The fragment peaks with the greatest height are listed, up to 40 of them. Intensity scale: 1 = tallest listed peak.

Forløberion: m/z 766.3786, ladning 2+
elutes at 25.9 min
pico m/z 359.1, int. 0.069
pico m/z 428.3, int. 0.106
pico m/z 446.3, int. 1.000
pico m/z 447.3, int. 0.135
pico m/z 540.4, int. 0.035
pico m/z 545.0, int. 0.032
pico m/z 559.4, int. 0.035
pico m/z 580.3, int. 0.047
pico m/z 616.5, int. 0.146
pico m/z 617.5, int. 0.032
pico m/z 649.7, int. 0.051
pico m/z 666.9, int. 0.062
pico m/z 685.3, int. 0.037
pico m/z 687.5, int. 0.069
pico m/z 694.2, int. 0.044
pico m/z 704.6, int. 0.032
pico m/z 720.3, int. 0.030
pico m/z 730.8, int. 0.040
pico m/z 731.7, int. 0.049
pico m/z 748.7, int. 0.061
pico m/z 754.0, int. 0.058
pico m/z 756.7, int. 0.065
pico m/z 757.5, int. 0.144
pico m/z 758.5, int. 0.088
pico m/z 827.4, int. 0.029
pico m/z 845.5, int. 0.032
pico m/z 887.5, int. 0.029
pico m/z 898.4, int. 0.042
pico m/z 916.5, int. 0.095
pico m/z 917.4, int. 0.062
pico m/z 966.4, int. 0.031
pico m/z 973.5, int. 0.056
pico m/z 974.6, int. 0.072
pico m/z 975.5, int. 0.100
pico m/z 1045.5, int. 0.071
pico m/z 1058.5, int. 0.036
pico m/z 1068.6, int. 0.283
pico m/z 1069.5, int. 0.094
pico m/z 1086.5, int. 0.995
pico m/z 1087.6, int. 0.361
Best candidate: EDEIASEAAGIPTTK
Confidence: 99%
Other contenders: none found
Chemical formula: C64H106N16O27
Theoretical neutral mass: 1530.7413 Da
Precursor error: +0.9 ppm
Explained intensity: 83%
Cleavages seen: 8 of 14
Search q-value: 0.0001
Observed mass: 1530.743 Da
Interpreted peaks: 446.3: y4; 1086.5: b11; 1087.6: b11 13C; 1068.6: b11-18; 616.5: y6; 757.5: parent-18^2; 447.3: y4 13C; 428.3: y4-18; 916.5: b9; 1069.5: b11-18 13C; 758.5: y8; 974.6: y10; 1045.5: y11; 687.5: y7; 917.4: b9 13C; 973.5: b10; 898.4: b9-18; 1058.5: a11; 559.4: y5; 845.5: b8; 617.5: y6 13C; 887.5: y9; 827.4: b8-18

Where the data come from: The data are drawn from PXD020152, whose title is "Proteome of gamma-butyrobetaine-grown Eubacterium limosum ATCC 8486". Taxonomy: Eubacterium limosum. Recorded for this sample: strain: ATCC 8486; genome: CP019962.1; material: cells; treatment: gamma-butyrobetaine as growth substrate; dose: 50 mM; medium: defined anaerobic low salt medium. Digestion protease: trypsin. What were the spectra measured on? Orbitrap Fusion. Fragment tolerance: 0.5 m/z.